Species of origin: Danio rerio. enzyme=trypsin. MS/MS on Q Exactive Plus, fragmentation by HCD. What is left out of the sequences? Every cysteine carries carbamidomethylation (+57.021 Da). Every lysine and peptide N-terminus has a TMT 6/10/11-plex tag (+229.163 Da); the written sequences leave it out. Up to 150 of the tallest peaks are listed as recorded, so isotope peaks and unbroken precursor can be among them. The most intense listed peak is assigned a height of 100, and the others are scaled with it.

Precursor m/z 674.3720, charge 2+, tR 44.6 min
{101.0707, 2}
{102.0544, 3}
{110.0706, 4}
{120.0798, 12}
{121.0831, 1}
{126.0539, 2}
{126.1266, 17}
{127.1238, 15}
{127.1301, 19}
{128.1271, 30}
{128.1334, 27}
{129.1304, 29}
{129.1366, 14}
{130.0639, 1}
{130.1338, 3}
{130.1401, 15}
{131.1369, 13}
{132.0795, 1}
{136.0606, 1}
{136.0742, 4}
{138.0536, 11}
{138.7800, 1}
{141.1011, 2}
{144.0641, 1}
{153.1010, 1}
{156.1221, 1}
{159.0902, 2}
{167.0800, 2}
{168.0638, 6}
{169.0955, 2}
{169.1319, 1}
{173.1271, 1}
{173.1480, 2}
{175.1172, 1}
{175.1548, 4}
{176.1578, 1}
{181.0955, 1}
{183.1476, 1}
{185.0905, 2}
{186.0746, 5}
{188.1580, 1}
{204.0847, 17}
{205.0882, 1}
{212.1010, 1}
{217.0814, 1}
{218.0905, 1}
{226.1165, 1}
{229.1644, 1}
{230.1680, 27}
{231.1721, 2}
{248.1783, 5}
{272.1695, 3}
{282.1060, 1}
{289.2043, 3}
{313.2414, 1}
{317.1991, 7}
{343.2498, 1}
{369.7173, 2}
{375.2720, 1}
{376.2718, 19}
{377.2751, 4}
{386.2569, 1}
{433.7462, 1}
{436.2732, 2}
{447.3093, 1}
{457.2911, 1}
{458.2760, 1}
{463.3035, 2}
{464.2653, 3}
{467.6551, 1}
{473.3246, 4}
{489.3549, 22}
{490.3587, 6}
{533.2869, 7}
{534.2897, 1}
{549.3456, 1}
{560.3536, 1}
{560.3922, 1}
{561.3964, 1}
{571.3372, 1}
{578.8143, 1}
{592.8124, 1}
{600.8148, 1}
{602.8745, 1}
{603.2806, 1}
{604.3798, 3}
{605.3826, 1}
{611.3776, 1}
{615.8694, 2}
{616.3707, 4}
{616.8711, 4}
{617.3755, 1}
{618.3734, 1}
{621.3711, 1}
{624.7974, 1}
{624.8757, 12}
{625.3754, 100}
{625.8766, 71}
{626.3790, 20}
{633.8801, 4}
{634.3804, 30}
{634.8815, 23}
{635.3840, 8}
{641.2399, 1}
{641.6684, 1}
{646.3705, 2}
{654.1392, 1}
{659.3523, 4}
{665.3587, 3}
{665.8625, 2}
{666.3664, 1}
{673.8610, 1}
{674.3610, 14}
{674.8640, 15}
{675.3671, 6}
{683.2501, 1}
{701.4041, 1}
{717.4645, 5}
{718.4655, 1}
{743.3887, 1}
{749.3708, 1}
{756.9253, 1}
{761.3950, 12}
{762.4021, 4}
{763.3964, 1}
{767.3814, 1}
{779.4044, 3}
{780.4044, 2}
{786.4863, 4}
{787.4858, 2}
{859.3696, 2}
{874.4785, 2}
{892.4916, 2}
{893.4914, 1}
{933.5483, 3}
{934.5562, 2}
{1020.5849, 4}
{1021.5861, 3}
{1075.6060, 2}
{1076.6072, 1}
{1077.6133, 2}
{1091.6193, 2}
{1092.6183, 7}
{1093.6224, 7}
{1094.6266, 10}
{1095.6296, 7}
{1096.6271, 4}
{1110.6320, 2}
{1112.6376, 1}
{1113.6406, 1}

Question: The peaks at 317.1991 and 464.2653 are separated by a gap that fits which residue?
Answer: The two peaks differ by 147.0662; this matches phenylalanine (F), residue mass 147.0684.

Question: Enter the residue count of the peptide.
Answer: It contains 7 residues.

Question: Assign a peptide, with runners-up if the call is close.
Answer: SFS[Phospho]LDIK (0.99)

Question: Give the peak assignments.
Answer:
ion	m/z
imm(F)	120.0798
imm(F) isotope	121.0831
reporter ion	126.1266
reporter ion	127.1238
reporter ion	127.1301
reporter ion	128.1271
reporter ion	128.1334
reporter ion	129.1304
reporter ion	129.1366
reporter ion	130.1338
reporter ion	130.1401
reporter ion	131.1369
cleaved tag	230.1680
cleaved tag isotope	231.1721
a1	289.2043
b1	317.1991
y1	376.2718
y1 isotope	377.2751
a2	436.2732
b2	464.2653
y2	489.3549
y2 isotope	490.3587
b3-H3PO4	533.2869
b3-H3PO4 isotope	534.2897
y3	604.3798
y3 isotope	605.3826
p-H3PO4^2	625.3754
p-H3PO4^2 isotope	625.8766
p-H3PO4^2 2nd isotope	626.3790
b4-H3PO4	646.3705
p-H2O^2	665.3587
p-H2O^2 isotope	665.8625
p-H2O^2 2nd isotope	666.3664
p^2	674.3610
p^2 isotope	674.8640
p^2 2nd isotope	675.3671
y4	717.4645
y4 isotope	718.4655
b5-H3PO4	761.3950
b5-H3PO4 isotope	762.4021
y5-H3PO4	786.4863
y5-H3PO4 isotope	787.4858
b5	859.3696
b6-H3PO4	874.4785
y6-H3PO4	933.5483
y6-H3PO4 isotope	934.5562